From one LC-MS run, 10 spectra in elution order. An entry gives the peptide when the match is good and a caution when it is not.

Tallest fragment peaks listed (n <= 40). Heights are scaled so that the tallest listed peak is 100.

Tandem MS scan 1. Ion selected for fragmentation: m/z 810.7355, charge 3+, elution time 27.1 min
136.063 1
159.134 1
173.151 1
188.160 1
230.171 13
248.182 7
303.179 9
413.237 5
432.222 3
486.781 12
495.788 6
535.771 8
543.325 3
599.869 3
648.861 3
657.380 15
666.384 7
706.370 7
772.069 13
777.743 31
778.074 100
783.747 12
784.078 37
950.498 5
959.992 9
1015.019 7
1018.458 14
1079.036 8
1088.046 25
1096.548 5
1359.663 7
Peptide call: [+229.1629]-GGS[+79.9663]SK[+229.1629]DLLDNQSQEEQR isolated at M+1
Certainty: high, 95%
Mods: a TMT 6/10/11-plex tag on the N-terminus, phosphorylation on S3 and a TMT 6/10/11-plex tag on K5; Source protein: Eukaryotic translation initiation factor 4 gamma 3 (EIF4G3, O43432); Protein's organism: Homo sapiens; Neutral mass: 2429.185 Da (M+1 peak)
Labelled peaks:
230.171  whole tag
303.179  y2
413.237  b3-H3PO4
432.222  y3
486.781  b6-H3PO4++
535.771  b6++
543.325  b7-H3PO4++
599.869  b8-H3PO4++
648.861  b8++
657.380  b9-H3PO4++
706.370  b9++
777.743  precursor-H3PO4+++
778.074  precursor-H3PO4+++ 13C
950.498  b14-H3PO4++
959.992  y14++
1015.019  b15-H3PO4++
1018.458  y8
1359.663  y11

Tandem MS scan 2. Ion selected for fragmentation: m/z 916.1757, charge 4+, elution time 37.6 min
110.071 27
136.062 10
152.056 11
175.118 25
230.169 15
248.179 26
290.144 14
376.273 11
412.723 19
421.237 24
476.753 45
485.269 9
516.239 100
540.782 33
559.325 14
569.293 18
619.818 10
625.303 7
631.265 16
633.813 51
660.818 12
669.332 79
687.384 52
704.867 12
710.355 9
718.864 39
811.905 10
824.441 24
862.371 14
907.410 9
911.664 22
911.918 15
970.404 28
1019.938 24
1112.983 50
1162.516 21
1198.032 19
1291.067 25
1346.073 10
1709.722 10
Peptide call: [+229.1629]-DTIQHQQGEAVWVSEGK[+229.1629]MEGMDDDPEDR isolated at M+1
Certainty: very high, 99%
Mods: a TMT 6/10/11-plex tag on the N-terminus and a TMT 6/10/11-plex tag on K17; Source protein: Tight junction protein 2 (TJP2, Q9UDY2); Protein's organism: Homo sapiens; Neutral mass: 3660.674 Da (M+1 peak)
Labelled peaks:
110.071  H immonium
175.118  y1
230.169  whole tag
290.144  y2
412.723  b5++
476.753  b6++
516.239  y4
540.782  b7++
559.325  b3
569.293  b8++
625.303  b9-NH3++
631.265  y5
633.813  b9++
660.818  b10-NH3++
669.332  b10++
687.384  b4
710.355  b11-NH3++
718.864  b11++
811.905  b12++
824.441  b5
862.371  y13++
911.664  precursor-NH3++++
911.918  precursor-NH3++++ 13C
970.404  y15++
1019.938  y16++
1112.983  y17++
1162.516  y18++
1198.032  y19++
1291.067  y21++

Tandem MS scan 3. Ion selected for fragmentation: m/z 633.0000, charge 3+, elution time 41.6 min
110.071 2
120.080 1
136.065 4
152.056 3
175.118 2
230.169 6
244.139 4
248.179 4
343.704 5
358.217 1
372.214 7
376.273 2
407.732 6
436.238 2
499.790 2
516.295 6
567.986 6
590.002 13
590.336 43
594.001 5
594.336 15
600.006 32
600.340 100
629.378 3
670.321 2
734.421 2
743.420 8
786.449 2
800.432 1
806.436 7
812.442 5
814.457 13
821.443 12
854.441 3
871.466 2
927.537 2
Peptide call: [+229.1629]-GSAALGGALALAERSS[+79.9663]R isolated at M+1
Certainty: low, 60%
Also possible: [+229.1629]-GSAALGGALALAERS[+79.9663]SR isolated at M+1 - low, 40%
The doubt is over which residue is modified.
Source protein: Mitotic-spindle organizing protein 2B (MZT2B, Q6NZ67); Protein's organism: Homo sapiens; Neutral mass: 1895.978 Da (M+1 peak)
Labelled peaks, assuming the first:
175.118  y1
230.169  whole tag
244.139  y2-H3PO4
436.238  y8-H3PO4++
516.295  b4
600.006  precursor-H3PO4+++
600.340  precursor-H3PO4+++ 13C
629.378  b5
734.421  b14++
743.420  b7
800.432  y7-H3PO4
812.442  b16-H3PO4++
814.457  b8
871.466  y8-H3PO4
927.537  b9

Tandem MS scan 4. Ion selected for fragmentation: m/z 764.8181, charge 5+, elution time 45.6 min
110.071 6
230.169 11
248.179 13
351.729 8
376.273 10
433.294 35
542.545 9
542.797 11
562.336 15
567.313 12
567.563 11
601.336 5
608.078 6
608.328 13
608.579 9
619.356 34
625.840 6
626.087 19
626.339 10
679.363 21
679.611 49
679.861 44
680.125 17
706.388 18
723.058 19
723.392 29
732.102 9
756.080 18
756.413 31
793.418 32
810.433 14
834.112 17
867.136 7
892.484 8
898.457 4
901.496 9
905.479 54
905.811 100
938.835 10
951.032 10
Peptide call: [+229.1629]-K[+229.1629]DHEK[+229.1629]AEFEVHEVYAVDVLVSSGEGK[+229.1629] isolated at M+2
Certainty: very high, 99%
Mods: a TMT 6/10/11-plex tag on the N-terminus, a TMT 6/10/11-plex tag on K1, a TMT 6/10/11-plex tag on K5 and a TMT 6/10/11-plex tag on K26; Source protein: Proliferation-associated protein 2G4 (PA2G4, Q9UQ80); Protein's organism: Homo sapiens; Neutral mass: 3819.054 Da (M+2 peak)
Labelled peaks:
110.071  H immonium
230.169  whole tag
351.729  b2++
376.273  y1
433.294  y2
562.336  y3
601.336  b9+++
619.356  y4
706.388  y5
723.058  b12+++
723.392  b12+++ 13C
756.080  b13+++
756.413  b13+++ 13C
793.418  y6
810.433  b14+++
834.112  b15+++
867.136  b16+++
892.484  y7
901.496  b9++
905.479  b17+++
905.811  b17+++ 13C
951.032  b10++

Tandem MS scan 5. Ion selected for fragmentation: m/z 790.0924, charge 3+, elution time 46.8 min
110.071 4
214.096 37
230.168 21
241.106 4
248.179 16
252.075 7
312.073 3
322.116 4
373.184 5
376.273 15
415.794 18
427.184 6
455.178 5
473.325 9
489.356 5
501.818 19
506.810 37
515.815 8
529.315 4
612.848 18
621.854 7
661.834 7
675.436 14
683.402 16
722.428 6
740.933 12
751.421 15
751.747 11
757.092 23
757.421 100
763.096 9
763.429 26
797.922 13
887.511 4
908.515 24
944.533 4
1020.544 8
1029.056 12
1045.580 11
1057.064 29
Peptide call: [+229.1629]-GLEGK[+229.1629]S[+79.9663]PDTGPDWLK[+229.1629] isolated at M+1
Certainty: very high, 98%
Mods: a TMT 6/10/11-plex tag on the N-terminus, a TMT 6/10/11-plex tag on K5, phosphorylation on S6 and a TMT 6/10/11-plex tag on K15; Source protein: Histone-lysine N-methyltransferase 2D (KMT2D, O14686); Protein's organism: Homo sapiens; Neutral mass: 2367.255 Da (M+1 peak)
Labelled peaks:
230.168  whole tag
376.273  y1
489.356  y2
506.810  b6-H3PO4++
529.315  b3
612.848  b8-H3PO4++
661.834  b8++
675.436  y3
757.092  precursor-H3PO4+++
757.421  precursor-H3PO4+++ 13C
797.922  b12-H3PO4++
887.511  y5
944.533  y6
1045.580  y7

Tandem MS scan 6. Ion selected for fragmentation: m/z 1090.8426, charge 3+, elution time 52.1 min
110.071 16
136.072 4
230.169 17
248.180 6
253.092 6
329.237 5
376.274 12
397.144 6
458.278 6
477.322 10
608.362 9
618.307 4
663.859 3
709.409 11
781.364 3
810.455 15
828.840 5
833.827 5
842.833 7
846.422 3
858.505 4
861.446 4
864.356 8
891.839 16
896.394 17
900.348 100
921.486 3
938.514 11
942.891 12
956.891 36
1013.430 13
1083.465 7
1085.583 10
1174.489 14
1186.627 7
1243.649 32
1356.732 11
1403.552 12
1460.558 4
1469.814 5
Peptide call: [+229.1629]-VEC[+58.0055]YDYDNDGSHDLIGTFQTTMTK[+229.1629] isolated at M+1
Certainty: moderate, 80%
Also possible: [+229.1629]-VEC[+58.0055]YDYDN[+0.9840]DGSHDLIGTFQTTMTK[+229.1629] - very low, 10%
A deamidated peptide is hard to tell from a heavier isotope of the unmodified one.
Source protein: Copine-3 (CPNE3, O75131); Protein's organism: Homo sapiens; Neutral mass: 3269.506 Da (M+1 peak)
Labelled peaks, assuming the first:
110.071  H immonium
230.169  whole tag
329.237  b1
376.274  y1
397.144  int. DGSH
458.278  b2
477.322  y2
608.362  y3
709.409  y4
810.455  y5
861.446  y13++
891.839  b13-H2O++
921.486  y6-NH3
938.514  y6
1085.583  y7
1186.627  y8
1243.649  y9
1356.732  y10
1469.814  y11

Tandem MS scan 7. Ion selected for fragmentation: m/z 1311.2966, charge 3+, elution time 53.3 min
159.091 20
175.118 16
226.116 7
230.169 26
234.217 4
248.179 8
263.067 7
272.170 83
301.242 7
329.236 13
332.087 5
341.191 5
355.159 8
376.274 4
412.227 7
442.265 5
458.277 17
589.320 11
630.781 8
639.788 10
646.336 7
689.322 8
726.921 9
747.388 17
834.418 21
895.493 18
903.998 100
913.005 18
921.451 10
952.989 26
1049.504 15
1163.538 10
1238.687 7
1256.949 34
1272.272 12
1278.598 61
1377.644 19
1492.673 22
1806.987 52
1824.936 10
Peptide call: [+229.1629]-VEMGTSSQNDVDM[+15.9949]SWIPQETLNQINK[+229.1629]AS[+79.9663]PR isolated at M+2
Certainty: very high, 99%
Mods: a TMT 6/10/11-plex tag on the N-terminus, oxidation on M13, a TMT 6/10/11-plex tag on K26 and phosphorylation on S28; Source protein: Translocon-associated protein subunit alpha (SSR1, P43307); Protein's organism: Homo sapiens; Neutral mass: 3930.868 Da (M+2 peak)
Labelled peaks:
159.091  W immonium
175.118  y1
226.116  int. PQ
230.169  whole tag
263.067  int. DM[+15.9949]
272.170  y2
301.242  a1
329.236  b1
341.191  y3-H3PO4
355.159  int. PQE
412.227  y4-H3PO4
442.265  y6-H3PO4++
458.277  b2
589.320  b3
646.336  b4
726.921  y11-H3PO4++
747.388  b5
834.418  b6
903.998  y14-H3PO4++
921.451  b7
952.989  y14++
1049.504  b8
1163.538  b9
1377.644  b11
1492.673  b12
1806.987  y14-H3PO4

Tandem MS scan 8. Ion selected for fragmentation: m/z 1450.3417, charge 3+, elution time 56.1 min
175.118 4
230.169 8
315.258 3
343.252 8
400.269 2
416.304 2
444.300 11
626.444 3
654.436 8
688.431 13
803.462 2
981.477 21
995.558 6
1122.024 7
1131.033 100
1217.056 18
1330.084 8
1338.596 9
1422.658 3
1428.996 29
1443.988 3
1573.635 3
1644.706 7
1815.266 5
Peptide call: [+229.1629]-LTPLPEDNSM[+15.9949]NVDQDGDPSDRMEVQEQEEDISSLIR isolated at M+2
Certainty: moderate, 70%
Also possible: [+229.1629]-LTPLPEDNSM[+15.9949]N[+0.9840]VDQDGDPSDRMEVQEQEEDISSLIR isolated at M+1 - very low, 10%; [+229.1629]-LTPLPEDN[+0.9840]SM[+15.9949]NVDQDGDPSDRMEVQEQEEDISSLIR isolated at M+1 - very low, 10%
A deamidated peptide is hard to tell from a heavier isotope of the unmodified one.
Source protein: DNA-dependent protein kinase catalytic subunit (PRKDC, P78527); Protein's organism: Homo sapiens; Neutral mass: 4348.003 Da (M+2 peak)
Labelled peaks, assuming the first:
175.118  y1
230.169  whole tag
315.258  a1
343.252  b1
416.304  a2
444.300  b2
626.444  a4
654.436  b4
688.431  y6
803.462  y7
981.477  y16++
995.558  b7
1122.024  y19-H2O++
1131.033  y19++
1217.056  y21++
1330.084  y23-NH3++
1338.596  y23++
1443.988  precursor-NH3+++

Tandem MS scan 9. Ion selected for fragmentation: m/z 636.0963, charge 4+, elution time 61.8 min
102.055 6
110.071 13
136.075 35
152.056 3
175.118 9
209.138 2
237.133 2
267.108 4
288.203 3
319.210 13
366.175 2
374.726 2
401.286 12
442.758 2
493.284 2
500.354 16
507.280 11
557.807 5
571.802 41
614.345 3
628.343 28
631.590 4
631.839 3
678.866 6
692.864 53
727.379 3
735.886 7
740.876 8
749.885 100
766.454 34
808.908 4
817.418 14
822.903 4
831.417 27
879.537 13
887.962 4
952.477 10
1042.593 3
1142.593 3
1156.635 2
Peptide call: [+229.1629]-RLQEQEELENYIEHVLLR isolated at M+1
Certainty: very high, 99%
Mods: a TMT 6/10/11-plex tag on the N-terminus; Source protein: Neurosecretory protein VGF (VGF, O15240); Protein's organism: Homo sapiens; Neutral mass: 2540.356 Da (M+1 peak)
Labelled peaks:
102.055  E immonium
110.071  H immonium
136.075  Y immonium
175.118  y1
209.138  int. HV-CO
237.133  int. HV
267.108  int. EH
288.203  y2
319.210  y5++
366.175  int. EHV
374.726  y6-H2O++
401.286  y3
442.758  b5++
500.354  y4
507.280  b6++
571.802  b7++
628.343  b8++
631.590  precursor-NH3++++
631.839  precursor-NH3++++ 13C
692.864  b9++
740.876  b10-H2O++
749.885  b10++
766.454  y6
822.903  b11-NH3++
831.417  b11++
879.537  y7
887.962  b12++
952.477  b13++
1042.593  y8
1142.593  b7
1156.635  y9

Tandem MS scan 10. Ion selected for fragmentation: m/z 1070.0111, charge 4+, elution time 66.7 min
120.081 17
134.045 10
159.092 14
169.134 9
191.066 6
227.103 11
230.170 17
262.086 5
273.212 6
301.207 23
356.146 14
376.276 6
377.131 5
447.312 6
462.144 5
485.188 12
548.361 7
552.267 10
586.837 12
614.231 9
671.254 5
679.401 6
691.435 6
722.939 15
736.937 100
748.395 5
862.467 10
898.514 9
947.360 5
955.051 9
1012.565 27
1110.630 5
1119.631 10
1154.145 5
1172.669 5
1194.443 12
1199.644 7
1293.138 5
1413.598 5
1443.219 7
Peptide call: [+229.1629]-APPPVFYNK[+229.1629]PPEIDITC[+58.0055]WDADPVPEEEEGFEGGD isolated at M+1
Certainty: high, 90%
Source protein: Drebrin (DBN1, Q16643); Protein's organism: Homo sapiens; Neutral mass: 4276.015 Da (M+1 peak)
Labelled peaks:
120.081  F immonium
134.045  y1
159.092  W immonium
191.066  y2
227.103  int. PE
230.170  whole tag
273.212  a1
301.207  b1
356.146  int. PEE
377.131  y4
485.188  int. PEEE
552.267  int. PPEID
614.231  int. PEEEE
671.254  int. PEEEEG
691.435  b5
736.937  b9++
898.514  b12++
955.051  b13++
1012.565  b14++
1110.630  b16-H2O++
1119.631  b16++
1194.443  y11

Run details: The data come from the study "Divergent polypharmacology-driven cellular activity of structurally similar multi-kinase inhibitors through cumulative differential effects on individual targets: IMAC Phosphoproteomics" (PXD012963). The biological material was derived from Homo sapiens. Conditions of this sample: strain: NCI-H1155; material: cells; health: lung cancer cell line; dose: 1 µM; time: 3 h; extract: IMAC phosphopeptide enrichment; tmt channels: DMSO vehicle, foretinib, cabozantinib (duplicates each). Digest: trypsin. Acquisition instrument: Q Exactive.